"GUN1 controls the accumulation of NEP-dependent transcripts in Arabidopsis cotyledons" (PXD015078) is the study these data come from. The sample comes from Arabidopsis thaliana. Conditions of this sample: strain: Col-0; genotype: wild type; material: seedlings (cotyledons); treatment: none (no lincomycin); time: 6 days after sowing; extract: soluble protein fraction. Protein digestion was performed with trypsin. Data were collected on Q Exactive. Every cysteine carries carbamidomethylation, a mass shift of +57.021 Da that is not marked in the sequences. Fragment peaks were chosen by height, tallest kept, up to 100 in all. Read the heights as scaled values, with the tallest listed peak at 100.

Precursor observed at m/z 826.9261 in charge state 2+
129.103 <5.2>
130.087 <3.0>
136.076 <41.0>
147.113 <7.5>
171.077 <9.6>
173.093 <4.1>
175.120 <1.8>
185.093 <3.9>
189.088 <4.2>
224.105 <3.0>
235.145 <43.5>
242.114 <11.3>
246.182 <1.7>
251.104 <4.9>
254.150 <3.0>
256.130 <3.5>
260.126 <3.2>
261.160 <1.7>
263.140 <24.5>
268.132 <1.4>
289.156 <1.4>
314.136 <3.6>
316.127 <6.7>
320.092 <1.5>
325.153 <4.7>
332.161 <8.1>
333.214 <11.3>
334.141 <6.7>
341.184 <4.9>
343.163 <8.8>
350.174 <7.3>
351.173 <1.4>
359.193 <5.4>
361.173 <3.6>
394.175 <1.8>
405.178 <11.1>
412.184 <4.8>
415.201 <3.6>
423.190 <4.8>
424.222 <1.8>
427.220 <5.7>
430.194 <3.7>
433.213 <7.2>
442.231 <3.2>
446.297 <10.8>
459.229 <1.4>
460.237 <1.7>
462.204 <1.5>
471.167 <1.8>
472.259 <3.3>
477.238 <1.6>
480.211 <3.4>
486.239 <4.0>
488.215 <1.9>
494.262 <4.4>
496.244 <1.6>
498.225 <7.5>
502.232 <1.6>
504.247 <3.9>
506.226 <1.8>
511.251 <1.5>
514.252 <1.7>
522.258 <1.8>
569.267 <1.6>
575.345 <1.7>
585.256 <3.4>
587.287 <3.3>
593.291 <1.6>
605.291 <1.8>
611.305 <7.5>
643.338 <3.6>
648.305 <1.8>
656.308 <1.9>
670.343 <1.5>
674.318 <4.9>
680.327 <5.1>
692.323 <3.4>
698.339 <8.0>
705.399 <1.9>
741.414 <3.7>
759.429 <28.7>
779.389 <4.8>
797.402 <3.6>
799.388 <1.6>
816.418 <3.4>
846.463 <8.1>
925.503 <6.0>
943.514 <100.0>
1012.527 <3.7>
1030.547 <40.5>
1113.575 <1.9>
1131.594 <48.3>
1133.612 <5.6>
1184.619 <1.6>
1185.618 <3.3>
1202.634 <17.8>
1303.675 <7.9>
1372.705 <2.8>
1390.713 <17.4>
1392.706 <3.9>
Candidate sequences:
* VYSTATSPSPSEISVK (toss-up, 50%)
* VYSTATSPSPSELSVK (toss-up, 50%)
These differ only by I and L, which have the same mass.
Measured neutral mass: 1651.838 Da
Explained peaks, assuming the first:
129.10	y1-H2O+
130.09	y1-NH3+
136.08	imm(Y)
147.11	y1+
171.08	int ST-H2O
173.09	int TA
185.09	int SP
189.09	int ST
235.15	a2+
242.11	int STA-H2O
246.18	y2+
251.10	int YS
260.13	int STA
263.14	b2+
314.14	int PSE
332.16	b3-H2O+
333.21	y3+
350.17	b3+
361.17	int STAT
423.19	int YSTA
427.22	int PSEI
433.21	b4-H2O+
446.30	y4+
472.26	y9++
494.26	a5+
498.23	int PSPSE
504.25	b5-H2O+
514.25	int PSEIS
522.26	b5+
575.35	y5+
605.29	b6-H2O+
611.31	int PSPSEI
643.34	y13-H2O++
692.32	b7-H2O+
741.41	y7-H2O+
759.43	y7+
846.46	y8+
925.50	y9-H2O+
943.51	y9+
1012.53	y10-H2O+
1030.55	y10+
1113.58	y11-H2O+
1131.59	y11+
1184.62	y12-H2O+
1185.62	y12-NH3+
1202.63	y12+
1303.68	y13+
1372.71	y14-H2O+
1390.71	y14+